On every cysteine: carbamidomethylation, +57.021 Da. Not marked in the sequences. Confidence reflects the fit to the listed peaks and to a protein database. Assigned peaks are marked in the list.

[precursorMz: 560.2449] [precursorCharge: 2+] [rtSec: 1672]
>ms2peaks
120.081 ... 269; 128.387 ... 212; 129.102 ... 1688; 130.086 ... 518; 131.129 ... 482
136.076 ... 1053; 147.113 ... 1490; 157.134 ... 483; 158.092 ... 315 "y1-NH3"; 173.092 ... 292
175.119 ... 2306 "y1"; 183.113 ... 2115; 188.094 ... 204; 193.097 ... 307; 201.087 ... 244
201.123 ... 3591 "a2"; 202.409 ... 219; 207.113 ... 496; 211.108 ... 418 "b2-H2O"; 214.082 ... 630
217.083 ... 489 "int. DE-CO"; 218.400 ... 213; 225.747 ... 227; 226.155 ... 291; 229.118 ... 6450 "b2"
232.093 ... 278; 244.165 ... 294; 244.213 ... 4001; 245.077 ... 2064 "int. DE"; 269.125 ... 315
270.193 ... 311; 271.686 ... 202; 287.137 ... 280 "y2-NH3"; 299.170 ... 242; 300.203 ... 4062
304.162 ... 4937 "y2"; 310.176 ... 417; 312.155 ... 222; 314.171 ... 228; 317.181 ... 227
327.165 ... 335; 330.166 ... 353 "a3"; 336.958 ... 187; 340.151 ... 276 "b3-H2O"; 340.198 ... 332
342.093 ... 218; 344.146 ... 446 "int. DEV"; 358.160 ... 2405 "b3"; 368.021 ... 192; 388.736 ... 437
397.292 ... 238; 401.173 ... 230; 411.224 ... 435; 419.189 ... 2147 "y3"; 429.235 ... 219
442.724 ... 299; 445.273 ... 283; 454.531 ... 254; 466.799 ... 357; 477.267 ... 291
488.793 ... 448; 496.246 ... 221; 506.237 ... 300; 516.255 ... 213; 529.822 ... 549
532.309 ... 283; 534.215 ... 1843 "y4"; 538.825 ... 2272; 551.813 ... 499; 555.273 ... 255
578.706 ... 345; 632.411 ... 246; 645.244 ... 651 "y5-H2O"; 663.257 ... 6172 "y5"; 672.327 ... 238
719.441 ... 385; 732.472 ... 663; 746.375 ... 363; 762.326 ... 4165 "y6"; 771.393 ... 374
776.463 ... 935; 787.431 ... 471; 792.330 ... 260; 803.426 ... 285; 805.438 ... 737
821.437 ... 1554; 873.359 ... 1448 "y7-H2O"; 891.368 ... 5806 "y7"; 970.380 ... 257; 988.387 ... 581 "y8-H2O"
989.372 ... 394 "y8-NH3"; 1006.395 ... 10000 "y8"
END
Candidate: IDEVEDDER
Estimated probability: 0.99
Elemental formula: C44H70N12O22
Mass error: +2.2 ppm
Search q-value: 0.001
Measured neutral mass: 1118.475 Da

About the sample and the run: The sample was taken from Entamoeba histolytica HM-1:IMSS. Experimental condition: strain: HM-1:IMSS; material: trophozoites; genotype: empty vector (pEhEx-HA mock); treatment: DSP crosslinking; medium: BIS medium; extract: anti-HA co-immunoprecipitation eluate. The enzyme used for digestion was trypsin. The measurements were made on Orbitrap Fusion Lumos.